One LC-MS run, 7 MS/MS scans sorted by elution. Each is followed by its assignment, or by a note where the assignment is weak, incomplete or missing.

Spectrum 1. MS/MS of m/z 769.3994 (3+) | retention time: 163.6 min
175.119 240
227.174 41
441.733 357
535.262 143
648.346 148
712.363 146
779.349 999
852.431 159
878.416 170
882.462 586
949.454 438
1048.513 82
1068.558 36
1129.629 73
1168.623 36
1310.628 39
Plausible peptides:
1. AVFGNLHSQVEQLPHLAGMTR via the M+1 peak (90%)
Molecular formula: C101H161N31O29S | Intensity explained: 49% | Bonds covered: 6 of 20 | Precursor neutral mass: 2305.176 Da (M+1 peak)
Interpreted peaks:
175.119 240 y1
227.174 41 ?
441.733 357 y8++
535.262 143 y5
648.346 148 y6
712.363 146 b13++
779.349 999 ?
852.431 159 y15++
878.416 170 ?
882.462 586 y8
949.454 438 ?
1048.513 82 ?
1068.558 36 ?
1129.629 73 ?
1168.623 36 ?
1310.628 39 b12

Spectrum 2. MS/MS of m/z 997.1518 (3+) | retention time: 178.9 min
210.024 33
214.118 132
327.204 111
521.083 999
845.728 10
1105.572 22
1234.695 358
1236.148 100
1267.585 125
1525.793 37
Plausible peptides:
1. NVLQPMGWDAFGM(ox)PAENAAMKNNVAPAK via the M+1 peak (25%)
2. NVLQPM(ox)GWDAFGMPAENAAMKNNVAPAK via the M+1 peak (20%)
3. NVLQPMGWDAFGMPAENAAM(ox)KNNVAPAK via the M+1 peak (15%)
4. other (40%)
These differ only in where the modification sits.
Precursor neutral mass: 2988.434 Da (M+1 peak)
Interpreted peaks, assuming the first:
210.024 33 ?
214.118 132 b2
327.204 111 b3
521.083 999 ?
845.728 10 ?
1105.572 22 ?
1234.695 358 ?
1236.148 100 ?
1267.585 125 y24++
1525.793 37 y15

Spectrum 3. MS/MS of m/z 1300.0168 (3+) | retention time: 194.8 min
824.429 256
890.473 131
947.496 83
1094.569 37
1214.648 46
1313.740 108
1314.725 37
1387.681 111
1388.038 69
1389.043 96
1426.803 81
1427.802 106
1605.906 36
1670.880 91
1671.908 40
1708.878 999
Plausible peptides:
1. QVWQSLGIPTPRHAVLASEHDC(cam)VAAGTELGFPLIVK via the M+1 peak (25%)
2. DPISAFSLGLALM(ox)FGTAGLPHILMRFFTVSDAKEAR via the M+2 peak (20%)
3. DPISAFSLGLALMFGTAGLPHILM(ox)RFFTVSDAKEAR via the M+2 peak (15%)
4. other (40%)
Precursor neutral mass: 3897.029 Da (M+1 peak)
Interpreted peaks, assuming the first:
824.429 256 ?
890.473 131 ?
947.496 83 ?
1094.569 37 ?
1214.648 46 ?
1313.740 108 ?
1314.725 37 ?
1387.681 111 ?
1388.038 69 ?
1389.043 96 ?
1426.803 81 ?
1427.802 106 ?
1605.906 36 ?
1670.880 91 b15
1671.908 40 y16-H2O
1708.878 999 ?

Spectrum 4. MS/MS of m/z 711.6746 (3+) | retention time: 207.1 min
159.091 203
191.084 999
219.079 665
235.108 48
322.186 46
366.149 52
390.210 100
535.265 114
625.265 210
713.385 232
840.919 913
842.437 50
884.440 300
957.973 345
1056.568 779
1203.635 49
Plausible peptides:
1. AM(ox)FSPGADHFPVVELEGWK (50%)
2. SMFSPGADHFPVVELEGWK (30%)
3. SMFSAGPDHFPVVELEGWK (10%)
More than one sequence is compatible with the scan.
Precursor neutral mass: 2132.002 Da
Interpreted peaks, assuming the first:
159.091 203 Imm-W
191.084 999 a2
219.079 665 b2
235.108 48 internal FS
322.186 46 ?
366.149 52 b3
390.210 100 y3
535.265 114 ?
625.265 210 ?
713.385 232 ?
840.919 913 y15++
842.437 50 y7-H2O
884.440 300 y16++
957.973 345 y17++
1056.568 779 y9
1203.635 49 y10

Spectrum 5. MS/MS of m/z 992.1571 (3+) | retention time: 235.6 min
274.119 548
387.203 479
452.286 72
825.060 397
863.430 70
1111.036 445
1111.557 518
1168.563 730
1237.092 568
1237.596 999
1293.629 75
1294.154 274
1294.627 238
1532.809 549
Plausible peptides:
1. SWLLHDSGLSEFAC(cam)ELLLEENTRPR via the M+2 peak (60%)
2. other (40%)
Precursor neutral mass: 2973.449 Da (M+2 peak)
Interpreted peaks:
274.119 548 b2
387.203 479 b3
452.286 72 ?
825.060 397 ?
863.430 70 ?
1111.036 445 ?
1111.557 518 ?
1168.563 730 y20++
1237.092 568 y21++
1237.596 999 y21++ isotope
1293.629 75 y22++
1294.154 274 ?
1294.627 238 ?
1532.809 549 ?

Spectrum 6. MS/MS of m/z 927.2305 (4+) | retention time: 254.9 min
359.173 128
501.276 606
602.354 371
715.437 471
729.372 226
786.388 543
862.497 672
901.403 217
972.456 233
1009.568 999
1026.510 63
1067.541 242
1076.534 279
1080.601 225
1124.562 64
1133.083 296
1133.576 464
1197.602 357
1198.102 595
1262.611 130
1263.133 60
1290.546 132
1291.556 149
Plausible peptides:
1. VAELAESKDVDGIVITHGTDTLEETAFFLNLVEK via the M+2 peak (60%)
2. other (40%)
Precursor neutral mass: 3704.893 Da (M+2 peak)
Interpreted peaks:
359.173 128 ?
501.276 606 ?
602.354 371 y5
715.437 471 y6
729.372 226 ?
786.388 543 ?
862.497 672 y7
901.403 217 ?
972.456 233 ?
1009.568 999 y8
1026.510 63 ?
1067.541 242 b21-H2O++
1076.534 279 b21++
1080.601 225 y9
1124.562 64 b22-NH3++
1133.083 296 b22++
1133.576 464 b22++ isotope
1197.602 357 b23++
1198.102 595 b23++ isotope
1262.611 130 ?
1263.133 60 ?
1290.546 132 ?
1291.556 149 ?

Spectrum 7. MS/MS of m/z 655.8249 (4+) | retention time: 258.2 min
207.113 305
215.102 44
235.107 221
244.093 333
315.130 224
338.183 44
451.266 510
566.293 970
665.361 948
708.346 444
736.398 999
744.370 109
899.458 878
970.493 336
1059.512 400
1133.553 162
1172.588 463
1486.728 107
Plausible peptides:
1. VDMLDRESLINEAYAYAVDLYR via the M+1 peak (99%)
Molecular formula: C116H179N29O38S | Intensity explained: 99% | Bonds covered: 12 of 21 | Precursor neutral mass: 2619.270 Da (M+1 peak)
Interpreted peaks:
207.113 305 internal AY-CO
215.102 44 b2
235.107 221 internal AY
244.093 333 internal NE
315.130 224 internal NEA
338.183 44 y2
451.266 510 y3
566.293 970 y4
665.361 948 y5
708.346 444 b12++
736.398 999 y6
744.370 109 ?
899.458 878 y7
970.493 336 y8
1059.512 400 b9
1133.553 162 y9
1172.588 463 b10
1486.728 107 b13

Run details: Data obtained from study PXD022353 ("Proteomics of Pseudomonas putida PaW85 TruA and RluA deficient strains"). The biological material was derived from Pseudomonas putida KT2440. Protein cleavage by trypsin. Instrument for these spectra: LTQ Orbitrap XL.